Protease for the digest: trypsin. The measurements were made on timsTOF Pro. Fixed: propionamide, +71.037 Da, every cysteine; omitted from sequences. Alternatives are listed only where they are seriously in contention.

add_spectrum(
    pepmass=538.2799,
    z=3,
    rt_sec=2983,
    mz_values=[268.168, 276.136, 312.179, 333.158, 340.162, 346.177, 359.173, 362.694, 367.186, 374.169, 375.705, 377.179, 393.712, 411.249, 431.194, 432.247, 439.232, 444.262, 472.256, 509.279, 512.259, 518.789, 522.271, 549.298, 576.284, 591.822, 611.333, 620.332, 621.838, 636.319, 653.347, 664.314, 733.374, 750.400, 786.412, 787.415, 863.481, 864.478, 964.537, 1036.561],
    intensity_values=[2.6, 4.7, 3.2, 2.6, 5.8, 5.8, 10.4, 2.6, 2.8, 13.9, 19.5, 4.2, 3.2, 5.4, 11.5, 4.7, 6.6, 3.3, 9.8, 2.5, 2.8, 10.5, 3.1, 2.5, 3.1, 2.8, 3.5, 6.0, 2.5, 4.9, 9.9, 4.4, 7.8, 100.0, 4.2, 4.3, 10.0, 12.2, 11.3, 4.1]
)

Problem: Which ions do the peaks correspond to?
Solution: y2 (312.179), y3 (411.249), y5 (653.347), y6 (750.400), y6^2 (375.705), y7 (863.481), y7^2 (432.247), y8 (964.537), y10^2 (591.822), y11^2 (620.332), b3 (374.169), b4 (431.194), y4-17 (522.271), y5-17 (636.319), y6-17 (733.374), y6-17^2 (367.186), y9-18^2 (509.279), y11-18^2 (611.333), a3 (346.177), internal-GFA (276.136), internal-PNQ (340.162), internal-GFAT (377.179), internal-PNQV (439.232)

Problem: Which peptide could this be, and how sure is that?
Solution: (pyro)-QYVGFATLPNQVHR
Est. probability: 99%

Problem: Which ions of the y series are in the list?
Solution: y2, y3, y5, y6, y7, y8, y10 and y11.